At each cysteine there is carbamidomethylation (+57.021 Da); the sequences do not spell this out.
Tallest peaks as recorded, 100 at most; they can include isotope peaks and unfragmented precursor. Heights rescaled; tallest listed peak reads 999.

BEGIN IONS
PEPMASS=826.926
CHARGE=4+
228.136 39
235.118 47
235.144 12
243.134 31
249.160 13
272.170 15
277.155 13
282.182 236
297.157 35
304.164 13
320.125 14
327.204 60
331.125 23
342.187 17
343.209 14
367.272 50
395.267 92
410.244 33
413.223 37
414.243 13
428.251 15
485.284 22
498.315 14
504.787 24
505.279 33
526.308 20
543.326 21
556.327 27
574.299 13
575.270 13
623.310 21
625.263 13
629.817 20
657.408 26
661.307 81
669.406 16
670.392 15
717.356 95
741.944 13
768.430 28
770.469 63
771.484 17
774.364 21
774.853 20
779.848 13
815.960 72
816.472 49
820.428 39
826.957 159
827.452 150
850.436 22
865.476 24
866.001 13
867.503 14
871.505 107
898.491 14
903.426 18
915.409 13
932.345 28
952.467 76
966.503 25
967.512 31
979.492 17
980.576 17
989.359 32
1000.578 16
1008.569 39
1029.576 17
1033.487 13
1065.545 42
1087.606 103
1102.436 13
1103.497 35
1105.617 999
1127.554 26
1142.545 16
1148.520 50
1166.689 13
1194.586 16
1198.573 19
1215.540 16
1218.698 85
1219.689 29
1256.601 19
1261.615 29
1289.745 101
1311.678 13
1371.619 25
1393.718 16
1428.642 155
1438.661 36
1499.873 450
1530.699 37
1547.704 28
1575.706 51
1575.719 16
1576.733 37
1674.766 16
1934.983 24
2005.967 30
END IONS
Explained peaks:
272.170	y2
343.209	y3
414.243	y4
485.284	y5
556.327	y6
669.406	y7
871.505	y9
1008.569	y10
504.787	y10++
1105.617	y11
1218.698	y12
1289.745	y13
1499.873	y15
815.960	y16++
865.476	y17++
327.204	b3
979.492	b9
1142.545	b10
1256.601	b11
1371.619	b12
1428.642	b13
1575.706	b14
1674.766	b15
903.426	b16++
1087.606	y11-H2O
779.848	b14-NH3++
228.136	internal NL
235.118	internal PH
282.182	internal PLA
304.164	internal GFV
320.125	internal DGF
342.187	internal MPL
395.267	internal PLAL
413.223	internal MPLA
Candidate peptides:
  VNLIGEHTDYNDGFVMPLALPHTTLAAAAPR, 0.99
Modified residues: none | Intensity explained: 60% | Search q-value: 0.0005 | Protein match: Galactokinase (galK, A0ABY3ZA23) | Position in protein: 40-70 | Protein's organism: Streptomyces rimosus

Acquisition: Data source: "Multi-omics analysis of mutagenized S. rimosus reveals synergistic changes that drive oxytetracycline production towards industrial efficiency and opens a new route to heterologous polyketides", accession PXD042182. The sample was taken from Streptomyces rimosus subsp. rimosus. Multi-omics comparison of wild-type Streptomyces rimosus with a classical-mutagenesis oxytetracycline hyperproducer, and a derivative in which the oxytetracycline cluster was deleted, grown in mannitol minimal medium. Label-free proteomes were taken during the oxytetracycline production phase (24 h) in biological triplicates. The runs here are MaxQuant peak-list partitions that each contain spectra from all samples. Sample details: material: cells. Digestion of the proteins employed trypsin. MS used: Q Exactive HF. Peaks come from MaxQuant's processed lists, in which most multiply charged fragments are given as 1+.